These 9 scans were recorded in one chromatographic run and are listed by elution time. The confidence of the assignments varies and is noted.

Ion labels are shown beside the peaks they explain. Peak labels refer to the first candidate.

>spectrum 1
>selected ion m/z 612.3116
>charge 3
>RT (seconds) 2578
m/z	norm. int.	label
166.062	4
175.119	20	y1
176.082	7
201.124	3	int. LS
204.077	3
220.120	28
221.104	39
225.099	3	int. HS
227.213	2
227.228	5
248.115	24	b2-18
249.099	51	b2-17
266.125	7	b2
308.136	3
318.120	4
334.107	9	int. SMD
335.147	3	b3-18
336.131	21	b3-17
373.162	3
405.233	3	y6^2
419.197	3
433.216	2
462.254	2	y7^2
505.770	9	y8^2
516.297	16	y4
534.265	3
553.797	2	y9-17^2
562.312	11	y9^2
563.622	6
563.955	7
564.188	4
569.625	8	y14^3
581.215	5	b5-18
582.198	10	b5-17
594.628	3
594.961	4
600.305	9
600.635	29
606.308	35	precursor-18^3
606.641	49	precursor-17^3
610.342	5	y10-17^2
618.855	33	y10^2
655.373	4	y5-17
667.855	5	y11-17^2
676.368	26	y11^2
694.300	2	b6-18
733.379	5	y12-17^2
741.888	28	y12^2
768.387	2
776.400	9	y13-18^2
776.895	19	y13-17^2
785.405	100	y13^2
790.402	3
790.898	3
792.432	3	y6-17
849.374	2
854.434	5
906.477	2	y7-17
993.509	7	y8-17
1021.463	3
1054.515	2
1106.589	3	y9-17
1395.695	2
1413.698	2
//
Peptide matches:
1. QHSMDILSNHRPLMR	almost certain
PTMs: none; Calculated mass: 1833.9090 Da; Matched intensity: 74%

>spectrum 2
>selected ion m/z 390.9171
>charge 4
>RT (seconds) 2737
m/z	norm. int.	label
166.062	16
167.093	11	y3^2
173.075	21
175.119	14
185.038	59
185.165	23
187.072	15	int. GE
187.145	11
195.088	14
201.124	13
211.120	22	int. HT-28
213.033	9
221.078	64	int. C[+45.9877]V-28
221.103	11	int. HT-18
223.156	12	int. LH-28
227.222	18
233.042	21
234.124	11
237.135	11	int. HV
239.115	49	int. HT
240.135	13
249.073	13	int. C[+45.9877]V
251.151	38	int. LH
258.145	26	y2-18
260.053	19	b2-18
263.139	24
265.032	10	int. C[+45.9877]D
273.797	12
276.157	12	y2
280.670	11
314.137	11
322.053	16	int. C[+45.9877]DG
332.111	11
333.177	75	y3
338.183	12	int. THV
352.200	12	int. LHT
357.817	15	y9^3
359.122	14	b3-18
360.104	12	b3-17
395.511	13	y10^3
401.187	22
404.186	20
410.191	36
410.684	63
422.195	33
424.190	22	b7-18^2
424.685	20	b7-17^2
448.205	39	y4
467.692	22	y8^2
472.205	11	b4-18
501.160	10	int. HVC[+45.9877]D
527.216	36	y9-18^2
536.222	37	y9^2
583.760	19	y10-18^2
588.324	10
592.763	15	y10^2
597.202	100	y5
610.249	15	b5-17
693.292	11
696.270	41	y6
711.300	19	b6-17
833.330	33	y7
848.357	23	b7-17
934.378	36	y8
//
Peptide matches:
1. QC[+45.9877]VLHTHVC[+45.9877]DGEK	highly likely
Source protein: Uncharacterized protein si:dkey-88l16.3 isoform X1 (si:dkey-88l16.3, A0AC58GLH5); Protein positions: 2472-2484; Organism: Danio rerio

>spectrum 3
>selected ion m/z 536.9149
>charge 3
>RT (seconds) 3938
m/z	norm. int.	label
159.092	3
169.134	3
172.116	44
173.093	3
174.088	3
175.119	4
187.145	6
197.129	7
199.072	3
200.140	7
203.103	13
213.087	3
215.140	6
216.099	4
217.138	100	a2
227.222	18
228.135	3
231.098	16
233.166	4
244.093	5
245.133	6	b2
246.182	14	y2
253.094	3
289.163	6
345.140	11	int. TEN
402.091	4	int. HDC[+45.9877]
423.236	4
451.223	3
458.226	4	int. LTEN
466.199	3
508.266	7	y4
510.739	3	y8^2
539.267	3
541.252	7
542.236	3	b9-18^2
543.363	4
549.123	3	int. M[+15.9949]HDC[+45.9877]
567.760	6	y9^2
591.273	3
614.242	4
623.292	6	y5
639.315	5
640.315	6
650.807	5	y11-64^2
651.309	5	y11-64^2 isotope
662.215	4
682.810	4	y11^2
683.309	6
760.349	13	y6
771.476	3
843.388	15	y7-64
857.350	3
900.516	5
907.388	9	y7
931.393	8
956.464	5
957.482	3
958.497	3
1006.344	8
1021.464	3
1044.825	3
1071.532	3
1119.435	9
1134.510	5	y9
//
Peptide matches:
1. MLTENIM[+15.9949]HDC[+45.9877]IVK	highly likely
Source protein: Eukaryotic translation initiation factor 4 gamma 1-like isoform X1 (eif4g1b, A0AC58HE06); Protein positions: 971-983; Organism: Danio rerio

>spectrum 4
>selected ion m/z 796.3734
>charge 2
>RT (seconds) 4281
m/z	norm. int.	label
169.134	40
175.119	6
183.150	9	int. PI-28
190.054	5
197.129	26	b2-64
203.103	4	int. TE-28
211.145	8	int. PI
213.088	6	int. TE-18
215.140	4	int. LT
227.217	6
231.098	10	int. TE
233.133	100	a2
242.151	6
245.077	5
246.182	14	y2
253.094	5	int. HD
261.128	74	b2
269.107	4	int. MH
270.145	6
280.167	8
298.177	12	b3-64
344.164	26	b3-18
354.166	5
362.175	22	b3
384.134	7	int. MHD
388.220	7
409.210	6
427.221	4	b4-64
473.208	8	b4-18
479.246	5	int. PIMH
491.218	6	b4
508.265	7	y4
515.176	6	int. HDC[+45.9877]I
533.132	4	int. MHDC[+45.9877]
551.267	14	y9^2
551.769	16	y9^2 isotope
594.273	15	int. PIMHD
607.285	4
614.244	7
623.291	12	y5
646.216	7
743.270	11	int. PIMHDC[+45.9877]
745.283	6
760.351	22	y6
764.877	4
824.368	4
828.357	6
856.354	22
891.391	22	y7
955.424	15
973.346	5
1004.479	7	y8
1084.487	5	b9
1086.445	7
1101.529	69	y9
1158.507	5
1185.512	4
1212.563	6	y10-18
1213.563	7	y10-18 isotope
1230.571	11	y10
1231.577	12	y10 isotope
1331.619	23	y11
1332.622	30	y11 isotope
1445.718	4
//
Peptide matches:
1. M[+15.9949]LTEPIMHDC[+45.9877]IVK	highly likely
Source protein: Eukaryotic translation initiation factor 4 gamma 1a isoform X1 (eif4g1a, A0A8M3B020); Protein positions: 933-945; Organism: Danio rerio

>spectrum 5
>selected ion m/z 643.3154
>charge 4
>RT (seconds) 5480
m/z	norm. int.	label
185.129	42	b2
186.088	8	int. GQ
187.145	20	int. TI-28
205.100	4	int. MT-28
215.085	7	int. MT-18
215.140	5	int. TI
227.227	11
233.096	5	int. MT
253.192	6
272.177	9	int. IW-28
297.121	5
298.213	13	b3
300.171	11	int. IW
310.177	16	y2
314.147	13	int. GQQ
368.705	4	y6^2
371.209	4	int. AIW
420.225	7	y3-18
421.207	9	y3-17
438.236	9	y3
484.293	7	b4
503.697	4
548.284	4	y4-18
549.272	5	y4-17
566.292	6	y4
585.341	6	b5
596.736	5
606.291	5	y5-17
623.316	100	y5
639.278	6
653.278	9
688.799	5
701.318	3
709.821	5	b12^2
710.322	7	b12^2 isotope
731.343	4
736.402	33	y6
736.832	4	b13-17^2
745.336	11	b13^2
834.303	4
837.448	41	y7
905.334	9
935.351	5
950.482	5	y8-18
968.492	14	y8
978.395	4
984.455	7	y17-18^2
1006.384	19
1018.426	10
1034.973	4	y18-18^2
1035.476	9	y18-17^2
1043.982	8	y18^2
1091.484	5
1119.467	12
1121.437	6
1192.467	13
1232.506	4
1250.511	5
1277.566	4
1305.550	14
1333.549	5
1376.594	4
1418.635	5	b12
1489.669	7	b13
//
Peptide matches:
1. IAIWTGNC[+45.9877]QNRDAIMTIGQQYK	highly likely
Source protein: Eukaryotic translation initiation factor 4E family member 1c isoform X1 (eif4e1c, A0AC58H109); Protein positions: 210-231; Organism: Danio rerio

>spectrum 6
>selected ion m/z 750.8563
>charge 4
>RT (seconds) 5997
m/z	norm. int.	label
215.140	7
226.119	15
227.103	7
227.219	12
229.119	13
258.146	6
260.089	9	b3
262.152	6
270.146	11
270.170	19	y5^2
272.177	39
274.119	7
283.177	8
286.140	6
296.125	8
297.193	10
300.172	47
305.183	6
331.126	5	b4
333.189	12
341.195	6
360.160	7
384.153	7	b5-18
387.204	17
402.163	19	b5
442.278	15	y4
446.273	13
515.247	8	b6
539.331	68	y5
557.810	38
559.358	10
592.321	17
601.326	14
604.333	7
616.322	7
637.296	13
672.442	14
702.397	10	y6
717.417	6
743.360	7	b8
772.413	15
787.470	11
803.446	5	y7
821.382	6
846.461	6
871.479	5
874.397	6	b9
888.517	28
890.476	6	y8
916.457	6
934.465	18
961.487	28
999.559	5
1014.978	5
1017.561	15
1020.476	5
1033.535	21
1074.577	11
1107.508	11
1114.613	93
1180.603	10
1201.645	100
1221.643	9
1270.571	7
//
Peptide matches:
1. SGDAAIVEMVPGKPM[+15.9949]C[+45.9877]VESFSTYPPLGR	more likely than not
2. SGDAAIVEM[+15.9949]VPGKPMC[+45.9877]VESFSTYPPLGR	less likely
Source protein: Elongation factor 1-alpha (eef1a, Q92005); Protein positions: 396-423; Organism: Danio rerio

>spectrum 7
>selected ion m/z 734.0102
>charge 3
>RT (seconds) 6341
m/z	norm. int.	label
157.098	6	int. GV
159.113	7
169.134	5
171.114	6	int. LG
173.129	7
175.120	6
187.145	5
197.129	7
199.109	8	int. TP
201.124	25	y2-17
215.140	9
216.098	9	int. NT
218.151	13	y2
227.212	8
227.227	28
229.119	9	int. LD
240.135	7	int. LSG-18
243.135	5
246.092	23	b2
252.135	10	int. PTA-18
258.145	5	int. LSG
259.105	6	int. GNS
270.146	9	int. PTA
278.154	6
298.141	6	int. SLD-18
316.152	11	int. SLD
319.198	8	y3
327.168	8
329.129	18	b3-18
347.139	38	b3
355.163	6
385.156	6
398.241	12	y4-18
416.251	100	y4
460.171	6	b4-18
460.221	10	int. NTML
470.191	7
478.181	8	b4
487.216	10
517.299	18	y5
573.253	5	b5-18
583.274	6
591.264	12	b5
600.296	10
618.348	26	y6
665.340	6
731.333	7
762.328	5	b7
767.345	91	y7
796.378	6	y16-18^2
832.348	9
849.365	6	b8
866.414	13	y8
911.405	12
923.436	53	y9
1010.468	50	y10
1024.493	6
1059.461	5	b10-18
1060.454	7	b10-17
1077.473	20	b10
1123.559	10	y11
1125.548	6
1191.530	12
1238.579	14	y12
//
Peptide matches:
1. MNTMLGNSLDLSGVC[+45.9877]TTPTAK	highly likely

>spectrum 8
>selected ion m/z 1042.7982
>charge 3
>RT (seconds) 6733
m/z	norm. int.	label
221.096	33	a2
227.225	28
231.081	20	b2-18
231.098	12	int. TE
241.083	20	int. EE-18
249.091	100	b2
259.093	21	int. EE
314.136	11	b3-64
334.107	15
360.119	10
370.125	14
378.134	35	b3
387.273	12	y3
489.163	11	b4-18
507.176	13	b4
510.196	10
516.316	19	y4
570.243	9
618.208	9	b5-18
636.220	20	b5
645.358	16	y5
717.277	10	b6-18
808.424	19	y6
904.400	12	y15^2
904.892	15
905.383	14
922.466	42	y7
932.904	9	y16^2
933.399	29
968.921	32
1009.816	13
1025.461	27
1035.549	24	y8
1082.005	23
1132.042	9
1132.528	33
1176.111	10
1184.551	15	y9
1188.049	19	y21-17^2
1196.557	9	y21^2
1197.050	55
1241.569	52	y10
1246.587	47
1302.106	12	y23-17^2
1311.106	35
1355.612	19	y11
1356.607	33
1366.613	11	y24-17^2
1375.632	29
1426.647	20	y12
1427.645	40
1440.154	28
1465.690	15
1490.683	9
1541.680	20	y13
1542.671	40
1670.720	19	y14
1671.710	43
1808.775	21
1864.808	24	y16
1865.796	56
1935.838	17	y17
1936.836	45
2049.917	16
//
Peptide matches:
1. M[+15.9949]TEEEVETLLAGHEDANGC[+45.9877]INYEELVR	highly likely

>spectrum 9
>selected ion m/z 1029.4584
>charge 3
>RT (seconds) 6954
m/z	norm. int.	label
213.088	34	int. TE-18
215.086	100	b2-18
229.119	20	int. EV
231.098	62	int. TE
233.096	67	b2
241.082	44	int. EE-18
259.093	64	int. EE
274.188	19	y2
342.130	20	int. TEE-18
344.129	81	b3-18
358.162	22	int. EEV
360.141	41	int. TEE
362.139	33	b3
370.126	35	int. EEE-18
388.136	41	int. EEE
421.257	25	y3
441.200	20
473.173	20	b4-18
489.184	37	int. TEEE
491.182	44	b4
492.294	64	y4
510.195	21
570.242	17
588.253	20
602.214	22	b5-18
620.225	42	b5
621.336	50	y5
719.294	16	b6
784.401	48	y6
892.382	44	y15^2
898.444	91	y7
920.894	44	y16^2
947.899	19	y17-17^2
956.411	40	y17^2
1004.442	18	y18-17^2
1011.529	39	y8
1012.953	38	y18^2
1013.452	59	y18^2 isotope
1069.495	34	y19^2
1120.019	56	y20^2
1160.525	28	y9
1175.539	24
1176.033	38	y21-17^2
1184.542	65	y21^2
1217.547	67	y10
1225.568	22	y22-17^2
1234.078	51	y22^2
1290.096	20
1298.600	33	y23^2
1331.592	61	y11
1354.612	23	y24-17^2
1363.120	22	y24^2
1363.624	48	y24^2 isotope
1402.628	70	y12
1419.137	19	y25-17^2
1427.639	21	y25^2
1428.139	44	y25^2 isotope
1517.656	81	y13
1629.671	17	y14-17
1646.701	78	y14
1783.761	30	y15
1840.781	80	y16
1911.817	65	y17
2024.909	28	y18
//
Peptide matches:
1. MTEEEVETLLAGHEDANGC[+45.9877]INYEAFVR	highly likely

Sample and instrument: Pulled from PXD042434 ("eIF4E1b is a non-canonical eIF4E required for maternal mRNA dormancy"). The sample under study is from Danio rerio. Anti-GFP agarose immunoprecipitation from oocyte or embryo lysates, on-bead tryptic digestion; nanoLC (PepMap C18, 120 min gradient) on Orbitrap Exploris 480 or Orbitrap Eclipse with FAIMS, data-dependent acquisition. Peptides were produced with trypsin as the protease. Ion dissociation was performed by HCD.